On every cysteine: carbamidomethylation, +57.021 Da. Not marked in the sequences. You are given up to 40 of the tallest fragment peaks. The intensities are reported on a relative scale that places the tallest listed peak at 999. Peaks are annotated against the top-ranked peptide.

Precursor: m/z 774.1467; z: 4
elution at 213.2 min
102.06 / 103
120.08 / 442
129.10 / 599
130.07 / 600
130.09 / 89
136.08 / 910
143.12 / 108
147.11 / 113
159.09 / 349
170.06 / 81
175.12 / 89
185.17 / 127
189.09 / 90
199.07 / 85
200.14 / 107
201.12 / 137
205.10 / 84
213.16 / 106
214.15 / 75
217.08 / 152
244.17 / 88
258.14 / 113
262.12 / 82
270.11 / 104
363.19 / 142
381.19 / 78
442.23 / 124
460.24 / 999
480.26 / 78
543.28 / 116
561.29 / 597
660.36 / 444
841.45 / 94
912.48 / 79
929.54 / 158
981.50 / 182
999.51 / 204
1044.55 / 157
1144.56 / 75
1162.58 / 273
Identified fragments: y1 = 147.11; y3 = 363.19; y4 = 460.24; y5 = 561.29; y6 = 660.36; y9 = 929.54; y10 = 1044.55; b8 = 841.45; b9 = 912.48; b10 = 999.51; b11 = 1162.58; y1-H2O = 129.10; y1-NH3 = 130.09; y2-H2O = 258.14; y4-H2O = 442.23; y5-H2O = 543.28; b10-H2O = 981.50; b11-H2O = 1144.56; internal VI-CO = 185.17; internal ST = 189.09; internal SE-H2O = 199.07; internal IS = 201.12; internal VI = 213.16; internal SE = 217.08; E immonium = 102.06; Y immonium = 136.08; W immonium = 159.09
Interpretation: KILGQEGDASYLASEISTWDGVIVTPSEK - probable
PTMs: none
Formula: C137H217N33O48
Theoretical neutral mass: 3092.5554 Da
Cleavages seen: 11 of 28
Source protein: Interleukin enhancer-binding factor 2 (ILF2, Q12905)
Position in protein: 328-356
Measured neutral mass: 3092.558 Da

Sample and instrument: Taxon: Homo sapiens. Digestion protease: trypsin. Precursors were fragmented using HCD.